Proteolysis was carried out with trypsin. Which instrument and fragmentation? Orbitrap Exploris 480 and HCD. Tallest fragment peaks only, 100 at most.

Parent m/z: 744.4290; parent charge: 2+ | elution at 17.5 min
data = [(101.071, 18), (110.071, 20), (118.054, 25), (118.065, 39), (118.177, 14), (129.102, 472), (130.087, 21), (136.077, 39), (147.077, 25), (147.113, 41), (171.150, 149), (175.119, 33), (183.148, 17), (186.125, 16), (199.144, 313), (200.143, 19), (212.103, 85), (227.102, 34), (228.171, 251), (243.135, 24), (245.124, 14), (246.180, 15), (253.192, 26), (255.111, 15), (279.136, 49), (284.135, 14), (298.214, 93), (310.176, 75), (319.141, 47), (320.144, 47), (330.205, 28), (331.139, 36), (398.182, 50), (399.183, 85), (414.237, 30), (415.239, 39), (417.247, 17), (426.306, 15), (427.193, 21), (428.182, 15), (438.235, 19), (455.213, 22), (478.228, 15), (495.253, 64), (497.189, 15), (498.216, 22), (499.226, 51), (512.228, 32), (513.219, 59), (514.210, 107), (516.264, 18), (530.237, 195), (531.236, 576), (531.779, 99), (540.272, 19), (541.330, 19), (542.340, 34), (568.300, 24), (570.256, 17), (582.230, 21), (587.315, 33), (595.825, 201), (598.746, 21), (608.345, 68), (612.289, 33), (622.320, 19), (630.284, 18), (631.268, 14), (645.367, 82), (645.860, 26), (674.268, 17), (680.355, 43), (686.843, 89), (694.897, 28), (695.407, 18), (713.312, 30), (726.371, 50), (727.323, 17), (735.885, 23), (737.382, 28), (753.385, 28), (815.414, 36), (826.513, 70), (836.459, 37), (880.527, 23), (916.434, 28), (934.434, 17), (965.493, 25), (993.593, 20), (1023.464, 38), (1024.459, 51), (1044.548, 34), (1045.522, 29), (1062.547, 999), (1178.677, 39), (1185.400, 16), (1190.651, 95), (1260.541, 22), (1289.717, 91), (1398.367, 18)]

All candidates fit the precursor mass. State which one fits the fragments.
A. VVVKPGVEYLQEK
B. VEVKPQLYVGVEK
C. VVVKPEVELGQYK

C fits best. b and y ions with a match: 13 for A, 2 for B and 21 for C.

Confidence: 99%
Assignments: 101.071 = immonium Q; 129.102 = y1-H2O+; 130.087 = y1-NH3+; 136.077 = immonium Y; 147.113 = y1+; 171.150 = a2+; 199.144 = b2+; 227.102 = int. PE; 228.171 = int. VK; 243.135 = int. EL; 298.214 = b3+; 310.176 = y2+; 426.306 = b4+; 438.235 = y3+; 455.213 = int. PEVE; 478.228 = y4-NH3+; 495.253 = y4+; 531.779 = y9++; 568.300 = int. PEVEL; 587.315 = y10-NH3++; 595.825 = y10++; 608.345 = y5+; 645.367 = y11++; 694.897 = y12++; 737.382 = y6+; 836.459 = y7+; 880.527 = b8+; 965.493 = y8+; 993.593 = b9+; 1044.548 = y9-H2O+; 1045.522 = y9-NH3+; 1062.547 = y9+; 1178.677 = b11+; 1190.651 = y10+; 1289.717 = y11+